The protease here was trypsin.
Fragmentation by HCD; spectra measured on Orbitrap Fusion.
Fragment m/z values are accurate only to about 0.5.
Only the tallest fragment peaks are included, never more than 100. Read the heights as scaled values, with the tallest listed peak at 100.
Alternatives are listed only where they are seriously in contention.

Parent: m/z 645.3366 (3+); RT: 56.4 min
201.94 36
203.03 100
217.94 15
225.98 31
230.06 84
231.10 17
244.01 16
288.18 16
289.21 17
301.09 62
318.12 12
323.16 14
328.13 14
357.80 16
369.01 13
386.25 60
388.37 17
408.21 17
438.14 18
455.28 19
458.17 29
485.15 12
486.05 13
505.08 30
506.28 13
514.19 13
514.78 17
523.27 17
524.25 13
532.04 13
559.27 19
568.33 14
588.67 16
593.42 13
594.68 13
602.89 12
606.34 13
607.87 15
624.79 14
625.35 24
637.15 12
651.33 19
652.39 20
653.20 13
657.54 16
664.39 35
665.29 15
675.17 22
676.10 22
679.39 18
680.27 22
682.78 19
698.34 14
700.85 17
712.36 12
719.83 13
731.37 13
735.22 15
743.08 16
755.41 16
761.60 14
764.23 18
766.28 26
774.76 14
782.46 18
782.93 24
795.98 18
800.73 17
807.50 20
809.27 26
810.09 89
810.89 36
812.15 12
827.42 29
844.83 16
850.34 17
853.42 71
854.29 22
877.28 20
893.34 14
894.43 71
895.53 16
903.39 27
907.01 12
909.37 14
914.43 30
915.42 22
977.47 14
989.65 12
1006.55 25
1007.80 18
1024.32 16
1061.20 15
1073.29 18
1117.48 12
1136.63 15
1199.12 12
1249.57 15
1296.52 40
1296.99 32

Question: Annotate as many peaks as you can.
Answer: {"217.94": "y2", "289.21": "y3", "386.25": "y4", "523.27": "y5", "651.33": "y6", "893.34": "y8", "1006.55": "y9", "1249.57": "y11", "625.35": "y11++", "675.17": "y12++", "731.37": "y13++", "853.42": "y16++", "230.06": "b2", "301.09": "b3", "894.43": "b17++", "201.94": "a2", "568.33": "y10++ or b6-H2O"}

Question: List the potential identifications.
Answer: NDAATIVNELEIQHPAAK 0.99

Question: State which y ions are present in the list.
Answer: y2, y3, y4, y5, y6, y8, y9, y11, y12, y13 and y16.

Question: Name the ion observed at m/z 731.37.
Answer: m/z 731.37 is assigned as y13++, that is, the last 13 residues (IVNELEIQHPAAK), charge 2+.

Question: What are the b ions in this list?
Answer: b2, b3 and b17.

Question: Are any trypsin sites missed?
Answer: None present.